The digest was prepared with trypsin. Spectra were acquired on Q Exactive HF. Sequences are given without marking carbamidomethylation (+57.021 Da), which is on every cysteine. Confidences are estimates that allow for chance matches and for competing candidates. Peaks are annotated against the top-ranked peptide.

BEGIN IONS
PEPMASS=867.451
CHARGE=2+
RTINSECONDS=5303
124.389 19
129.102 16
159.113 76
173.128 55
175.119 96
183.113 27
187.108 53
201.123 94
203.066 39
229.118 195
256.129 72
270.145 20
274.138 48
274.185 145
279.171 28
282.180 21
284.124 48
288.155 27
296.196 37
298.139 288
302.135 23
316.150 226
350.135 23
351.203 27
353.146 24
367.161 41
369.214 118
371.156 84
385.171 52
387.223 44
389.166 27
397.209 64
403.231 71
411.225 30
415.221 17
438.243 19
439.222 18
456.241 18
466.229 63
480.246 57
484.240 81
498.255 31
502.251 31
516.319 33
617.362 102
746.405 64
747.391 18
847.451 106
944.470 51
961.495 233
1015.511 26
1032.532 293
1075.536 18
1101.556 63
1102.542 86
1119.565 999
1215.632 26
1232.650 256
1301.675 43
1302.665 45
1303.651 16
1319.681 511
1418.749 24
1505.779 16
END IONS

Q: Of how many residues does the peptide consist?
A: 16 residues in total.

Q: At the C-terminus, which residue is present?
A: That is arginine (R).

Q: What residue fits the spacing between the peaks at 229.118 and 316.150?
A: Between the peaks lies a gap of 87.032, matching serine (S), for which the residue mass is 87.032.

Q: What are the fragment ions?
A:
ion	m/z
y1	175.119
y2	274.185
y3	403.231
y4	516.319
y5	617.362
y6	746.405
y7	847.451
y8	961.495
y9	1032.532
y10	1119.565
y11	1232.650
y12	1319.681
y13	1418.749
y14	1505.779
b2	229.118
b3	316.150
b4	415.221
b5	502.251
y8-NH3	944.470
y9-NH3	1015.511
y10-H2O	1101.556
y10-NH3	1102.542
y11-NH3	1215.632
y12-H2O	1301.675
y12-NH3	1302.665
b3-H2O	298.139
b4-H2O	397.209
b5-H2O	484.240
a2	201.123
a3	288.155
a4	387.223
int(SV-CO)	159.113
int(SV)	187.108
int(DS)	203.066
int(SVS-H2O)	256.129
int(SVS)	274.138
int(DSV-H2O)	284.124
int(DSV)	302.135
int(DSVS)	389.166

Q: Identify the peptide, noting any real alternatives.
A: LDSVSISANTETIEVR (99%)

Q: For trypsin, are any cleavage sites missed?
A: No.

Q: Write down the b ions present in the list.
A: b2, b3, b4 and b5.

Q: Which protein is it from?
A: Oxidoreductase (HCBAA847_0254, A0AAI8MLG2), residues 253 to 268.